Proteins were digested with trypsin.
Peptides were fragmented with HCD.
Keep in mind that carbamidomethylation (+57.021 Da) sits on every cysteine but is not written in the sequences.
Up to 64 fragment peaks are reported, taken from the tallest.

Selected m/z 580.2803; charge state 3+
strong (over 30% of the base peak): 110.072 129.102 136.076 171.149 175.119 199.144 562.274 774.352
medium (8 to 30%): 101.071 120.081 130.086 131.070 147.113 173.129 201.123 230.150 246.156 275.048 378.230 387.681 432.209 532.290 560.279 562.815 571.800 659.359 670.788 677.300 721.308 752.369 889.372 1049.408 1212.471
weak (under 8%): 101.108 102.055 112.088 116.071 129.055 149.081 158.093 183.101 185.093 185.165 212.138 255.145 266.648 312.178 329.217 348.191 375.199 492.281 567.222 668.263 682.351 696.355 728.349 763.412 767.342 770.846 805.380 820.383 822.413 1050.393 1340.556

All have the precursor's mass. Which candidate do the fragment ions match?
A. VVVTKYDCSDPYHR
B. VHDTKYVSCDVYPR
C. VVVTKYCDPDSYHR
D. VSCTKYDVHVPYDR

VVVTKYCDPDSYHR, choice C.

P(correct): 99%
Labelled peaks: 101.108 -> immonium K | 110.072 -> immonium H | 112.088 -> immonium R-NH3 | 136.076 -> immonium Y | 158.093 -> y1-NH3 | 171.149 -> a2 | 173.129 -> internal-VT-CO | 175.119 -> y1 | 199.144 -> b2 | 201.123 -> internal-VT | 212.138 -> internal-TK-H2O | 230.150 -> internal-TK | 312.178 -> y2 | 329.217 -> internal-VTK | 387.681 -> y6++ | 492.281 -> internal-VTKY | 562.274 -> y4 | 567.222 -> internal-KYCD | 670.788 -> y10++ | 677.300 -> y5 | 721.308 -> y11++ | 770.846 -> y12++ | 774.352 -> y6 | 820.383 -> y13++ | 889.372 -> y7 | 1049.408 -> y8 | 1212.471 -> y9 | 1340.556 -> y10